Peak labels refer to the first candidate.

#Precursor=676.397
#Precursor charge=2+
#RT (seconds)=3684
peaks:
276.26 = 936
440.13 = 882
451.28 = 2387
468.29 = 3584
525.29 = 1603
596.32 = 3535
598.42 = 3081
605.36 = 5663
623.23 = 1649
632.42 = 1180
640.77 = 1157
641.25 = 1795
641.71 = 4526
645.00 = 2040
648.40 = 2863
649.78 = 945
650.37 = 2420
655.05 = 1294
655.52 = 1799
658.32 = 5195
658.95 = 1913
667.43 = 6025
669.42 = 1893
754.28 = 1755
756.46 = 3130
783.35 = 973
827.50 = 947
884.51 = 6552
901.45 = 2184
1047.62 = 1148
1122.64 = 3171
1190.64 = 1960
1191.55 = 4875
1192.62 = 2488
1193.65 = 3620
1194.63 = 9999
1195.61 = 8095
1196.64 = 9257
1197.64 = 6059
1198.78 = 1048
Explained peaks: 884.51 y6 | 667.43 precursor-H2O++ | 468.29 b1 | 596.32 b3 | 756.46 y4 | 598.42 y2 | 451.28 y1 | 901.45 b6 | 669.42 y3 | 754.28 b5 | 525.29 b2 | 827.50 y5 | 440.13 a1
Sequence: [TMTpro]-YGASAFK[TMTpro]
Certainty: 99%
Modified residues: a TMTpro tag on the N-terminus and a TMTpro tag on K7 | Formula: C51[13C]14H100N10[15N]4O16 | Calculated mass: 1350.7793 Da | Intensity explained: 30% | Cleavages seen: 6 of 6 | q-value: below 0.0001 | Source protein: Phytoene dehydrogenase-related proteins (KY5_6765, A0A291QK05) | Residues: 280-286 | Observed mass: 1350.779 Da | Residues the ladder does not order: none

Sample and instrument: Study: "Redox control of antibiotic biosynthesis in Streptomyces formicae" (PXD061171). Sample: Streptomyces formicae. Proteins were cut into peptides with trypsin. Spectra were recorded on Orbitrap Eclipse using CID fragmentation. MS2 resolution: low (0.5 m/z tolerance).